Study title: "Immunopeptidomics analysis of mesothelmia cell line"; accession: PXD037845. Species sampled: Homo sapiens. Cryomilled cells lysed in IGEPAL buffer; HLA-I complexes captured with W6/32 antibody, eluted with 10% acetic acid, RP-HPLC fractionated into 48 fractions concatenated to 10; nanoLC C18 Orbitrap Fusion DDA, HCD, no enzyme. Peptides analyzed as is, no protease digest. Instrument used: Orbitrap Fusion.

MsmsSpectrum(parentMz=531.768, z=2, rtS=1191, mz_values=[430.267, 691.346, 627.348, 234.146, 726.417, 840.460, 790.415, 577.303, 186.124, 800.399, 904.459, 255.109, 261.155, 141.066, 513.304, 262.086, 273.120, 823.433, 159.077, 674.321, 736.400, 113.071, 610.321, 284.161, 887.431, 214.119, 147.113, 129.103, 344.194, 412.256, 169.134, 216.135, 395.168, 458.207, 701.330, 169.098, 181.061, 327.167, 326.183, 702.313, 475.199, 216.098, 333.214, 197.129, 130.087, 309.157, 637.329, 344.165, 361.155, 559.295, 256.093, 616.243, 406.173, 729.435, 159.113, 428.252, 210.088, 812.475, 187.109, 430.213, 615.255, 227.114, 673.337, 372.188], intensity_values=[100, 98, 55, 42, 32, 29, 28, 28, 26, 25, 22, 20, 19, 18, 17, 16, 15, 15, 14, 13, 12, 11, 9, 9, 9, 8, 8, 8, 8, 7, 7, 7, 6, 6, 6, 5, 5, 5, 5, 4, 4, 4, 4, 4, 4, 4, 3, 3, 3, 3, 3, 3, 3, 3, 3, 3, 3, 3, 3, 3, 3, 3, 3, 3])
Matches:
1) GTNVNM[Oxidation]PVSK: 99%
Monoisotopic mass: 1061.5175 Da
Share of listed intensity explained: 83%
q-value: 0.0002
Protein match: YTH domain-containing family protein 1 (YTHDF1, Q9BYJ9)
Protein positions: 221-230
Organism: Homo sapiens
Labelled peaks: 129.103: y1-H2O; 130.087: y1-NH3; 141.066: b2-H2O; 147.113: y1; 159.077: b2; 159.113: int. VS-CO; 169.098: int. VS-H2O; 169.134: int. PV-CO; 186.124: int. NV-CO; 187.109: int. VS; 197.129: int. PV; 214.119: int. NV; 216.098: int. TN; 216.135: y2-H2O; 234.146: y2; 255.109: b3-H2O; 256.093: b3-NH3; 262.086: int. NM[Oxidation]; 273.120: b3; 284.161: int. PVS; 333.214: y3; 344.165: int. M[Oxidation]PV; 344.194: a4; 361.155: int. VNM[Oxidation]; 372.188: b4; 412.256: y4-H2O; 430.267: y4; 458.207: int. VNM[Oxidation]P; 475.199: int. NVNM[Oxidation]; 513.304: y5-CH4SO; 559.295: y5-H2O; 577.303: y5; 615.255: b6-H2O; 616.243: b6-NH3; 627.348: y6-CH4SO; 673.337: y6-H2O; 674.321: y6-NH3; 691.346: y6; 726.417: y7-CH4SO; 790.415: y7; 840.460: y8-CH4SO; 887.431: y8-NH3; 904.459: y8